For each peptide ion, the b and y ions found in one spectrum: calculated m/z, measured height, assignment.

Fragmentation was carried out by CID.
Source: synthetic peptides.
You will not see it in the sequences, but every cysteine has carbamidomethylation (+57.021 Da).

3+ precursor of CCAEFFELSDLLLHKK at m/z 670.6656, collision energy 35
    275.2078 / 2 "y2"
    321.0686 / 7 "b2"
    376.2631 / 4 "y6^2"
    392.1057 / 5 "b3"
    412.2667 / 5 "y3"
    433.7766 / 1 "y7^2"
    477.2926 / 3 "y8^2"
    521.1483 / 4 "b4"
    525.3508 / 9 "y4"
    533.8346 / 8 "y9^2"
    598.3559 / 3 "y10^2"
    638.4348 / 7 "y5"
    745.4243 / 26 "y12^2"
    751.5189 / 4 "y6"
    809.9456 / 31 "y13^2"
    815.2851 / 4 "b6"
    845.4642 / 100 "y14^2"
    866.5458 / 5 "y7"
    868.3945 / 4 "b14^2"
    925.4795 / 13 "y15^2"
    932.4420 / 10 "b15^2"
    944.3277 / 7 "b7"
    953.5778 / 8 "y8"
    1057.4117 / 1 "b8"
    1066.6619 / 3 "y9"
    1195.7045 / 2 "y10"
    1259.4707 / 3 "b10"

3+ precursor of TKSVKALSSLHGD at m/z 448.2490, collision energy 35
    191.0663 / 4 "y2"
    230.1499 / 11 "b2"
    308.1403 / 4 "y6^2"
    317.1819 / 1 "b3"
    328.1252 / 5 "y3"
    364.6823 / 9 "y7^2"
    400.2009 / 5 "y8^2"
    408.2529 / 6 "b8^2"
    416.2504 / 7 "b4"
    441.2092 / 4 "y4"
    464.2484 / 10 "y9^2"
    508.3109 / 2 "b10^2"
    513.7825 / 7 "y10^2"
    528.2413 / 8 "y5"
    544.3453 / 9 "b5"
    557.2986 / 100 "y11^2"
    576.8404 / 11 "b11^2"
    605.3511 / 1 "b12^2"
    615.2733 / 28 "y6"
    621.3461 / 5 "y12^2"
    728.3574 / 8 "y7"
    799.3945 / 7 "y8"

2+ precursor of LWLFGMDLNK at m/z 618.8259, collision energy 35
    261.1557 / 2 "y2"
    300.1707 / 57 "b2"
    374.2398 / 4 "y3"
    413.2547 / 26 "b3"
    469.2442 / 2 "y8^2"
    489.2667 / 9 "y4"
    560.3231 / 13 "b4"
    562.2839 / 9 "y9^2"
    677.3287 / 40 "y6"
    748.3851 / 9 "b6"
    824.3971 / 68 "y7"
    863.4120 / 4 "b7"
    937.4811 / 100 "y8"
    976.4961 / 4 "b8"
    1090.5391 / 3 "b9"
    1123.5604 / 2 "y9"

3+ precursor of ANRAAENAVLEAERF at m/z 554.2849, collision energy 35
    166.0863 / 3 "y1"
    322.1874 / 5 "y2"
    382.7005 / 13 "y6^2"
    399.6963 / 13 "b8^2"
    413.2256 / 3 "b4"
    432.2347 / 4 "y7^2"
    449.2305 / 33 "b9^2"
    451.2299 / 15 "y3"
    484.2627 / 1 "b5"
    505.7725 / 23 "b10^2"
    522.2671 / 25 "y4"
    570.2938 / 13 "b11^2"
    605.8124 / 14 "b12^2"
    613.3052 / 2 "b6"
    651.3097 / 30 "y5"
    670.3337 / 10 "b13^2"
    727.3482 / 1 "b7"
    748.3842 / 100 "b14^2"
    764.3937 / 36 "y6"
    798.3853 / 7 "b8"
    863.4622 / 3 "y7"
    897.4537 / 13 "b9"

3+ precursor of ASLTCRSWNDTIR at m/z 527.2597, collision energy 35
    159.0764 / 3 "b2"
    175.1190 / 2 "y1"
    272.1605 / 1 "b3"
    288.2030 / 1 "y2"
    309.6639 / 1 "y5^2"
    345.1736 / 1 "b6^2"
    373.2082 / 5 "b4"
    388.6896 / 2 "b7^2"
    389.2507 / 8 "y3"
    402.7036 / 3 "y6^2"
    446.2196 / 1 "y7^2"
    481.7293 / 9 "b8^2"
    504.2776 / 9 "y4"
    538.7507 / 1 "b9^2"
    596.2642 / 4 "b10^2"
    604.2855 / 38 "y9^2"
    618.3206 / 15 "y5"
    646.7880 / 3 "b11^2"
    654.8093 / 100 "y10^2"
    703.3301 / 5 "b12^2"
    711.3513 / 69 "y11^2"
    754.8674 / 13 "y12^2"
    776.3719 / 1 "b7"
    804.3999 / 2 "y6"
    891.4319 / 1 "y7"

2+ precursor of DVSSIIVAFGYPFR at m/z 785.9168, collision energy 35
    322.1874 / 1 "y2"
    419.2401 / 74 "y3"
    502.2508 / 6 "b5"
    582.3035 / 100 "y4"
    615.3348 / 12 "b6"
    639.3250 / 74 "y5"
    678.8691 / 4 "y12^2"
    714.4033 / 16 "b7"
    857.4304 / 38 "y7"
    932.5088 / 36 "b9"
    956.4988 / 27 "y8"
    989.5302 / 67 "b10"
    1069.5829 / 28 "y9"
    1152.5935 / 53 "b11"
    1182.6670 / 2 "y10"
    1249.6464 / 1 "b12"
    1356.7311 / 1 "y12"
    1396.7147 / 2 "b13"

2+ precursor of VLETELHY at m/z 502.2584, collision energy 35
    182.0812 / 7 "y1"
    213.1598 / 34 "b2"
    319.1401 / 4 "y2"
    342.2024 / 11 "b3"
    396.1821 / 2 "y6^2"
    411.7214 / 11 "b7^2"
    432.2242 / 10 "y3"
    443.2500 / 6 "b4"
    452.7242 / 6 "y7^2"
    561.2667 / 6 "y4"
    572.2926 / 5 "b5"
    662.3144 / 29 "y5"
    685.3767 / 2 "b6"
    791.3570 / 100 "y6"
    822.4356 / 13 "b7"
    904.4411 / 19 "y7"

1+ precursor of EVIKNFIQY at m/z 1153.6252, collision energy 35
    342.2024 / 3 "b3"
    423.2238 / 3 "y3"
    470.2973 / 9 "b4"
    570.2922 / 2 "y4"
    584.3402 / 28 "b5"
    684.3351 / 9 "y5"
    731.4086 / 49 "b6"
    812.4301 / 83 "y6"
    844.4927 / 97 "b7"
    925.5142 / 56 "y7"
    972.5513 / 100 "b8"
    1024.5826 / 7 "y8"

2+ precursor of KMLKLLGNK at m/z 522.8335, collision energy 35
    260.1427 / 8 "b2"
    261.1557 / 5 "y2"
    318.1772 / 20 "y3"
    336.7238 / 1 "y6^2"
    364.2486 / 4 "b6^2"
    373.2268 / 14 "b3"
    393.2658 / 5 "y7^2"
    431.2613 / 26 "y4"
    449.7808 / 8 "b8^2"
    458.7860 / 88 "y8^2"
    501.3217 / 30 "b4"
    544.3453 / 28 "y5"
    614.4058 / 9 "b5"
    672.4403 / 28 "y6"
    727.4899 / 20 "b6"
    784.5114 / 9 "b7"
    785.5244 / 69 "y7"
    898.5543 / 30 "b8"
    916.5648 / 100 "y8"

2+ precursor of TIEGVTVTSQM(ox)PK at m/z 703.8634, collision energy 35
    215.1390 / 2 "b2"
    244.1656 / 7 "y2"
    344.1816 / 4 "b3"
    354.1733 / 1 "y6^2"
    391.2010 / 19 "y3"
    401.2031 / 5 "b4"
    454.2313 / 5 "y8^2"
    500.2715 / 18 "b5"
    519.2595 / 16 "y4"
    596.7975 / 44 "y11^2"
    601.3192 / 10 "b6"
    606.2916 / 42 "y5"
    653.3396 / 2 "y12^2"
    707.3392 / 4 "y6"
    801.4352 / 12 "b8"
    806.4077 / 35 "y7"
    888.4673 / 4 "b9"
    907.4553 / 100 "y8"
    1006.5237 / 7 "y9"
    1016.5259 / 11 "b10"
    1063.5452 / 22 "y10"
    1163.5613 / 14 "b11"
    1192.5878 / 13 "y11"

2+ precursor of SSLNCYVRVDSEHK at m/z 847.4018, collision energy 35
    284.1717 / 14 "y2"
    402.1983 / 2 "b4"
    500.2463 / 40 "y4"
    562.2290 / 4 "b5"
    597.7822 / 6 "b10^2"
    615.2733 / 8 "y5"
    646.8062 / 4 "y10^2"
    703.8277 / 12 "y11^2"
    714.3417 / 6 "y6"
    725.2923 / 4 "b6"
    760.3698 / 66 "y12^2"
    774.3490 / 78 "b13^2"
    803.8857 / 6 "y13^2"
    824.3607 / 6 "b7"
    870.4428 / 16 "y7"
    969.5112 / 8 "y8"
    980.4619 / 12 "b8"
    1079.5303 / 10 "b9"
    1132.5746 / 8 "y9"
    1194.5571 / 100 "b10"
    1281.5892 / 8 "b11"
    1292.6052 / 4 "y10"
    1406.6481 / 2 "y11"
    1410.6318 / 76 "b12"
    1547.6907 / 14 "b13"

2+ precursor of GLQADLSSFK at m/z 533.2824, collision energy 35
    171.1128 / 8 "b2"
    294.1812 / 4 "y2"
    299.1714 / 15 "b3"
    348.6818 / 2 "y6^2"
    370.2085 / 12 "b4"
    381.2133 / 21 "y3"
    384.2003 / 3 "y7^2"
    448.2296 / 100 "y8^2"
    468.2453 / 25 "y4"
    485.2354 / 15 "b5"
    504.7717 / 23 "y9^2"
    581.3293 / 11 "y5"
    598.3195 / 26 "b6"
    685.3515 / 26 "b7"
    696.3563 / 39 "y6"
    767.3934 / 60 "y7"
    772.3835 / 10 "b8"
    895.4520 / 24 "y8"
    919.4520 / 13 "b9"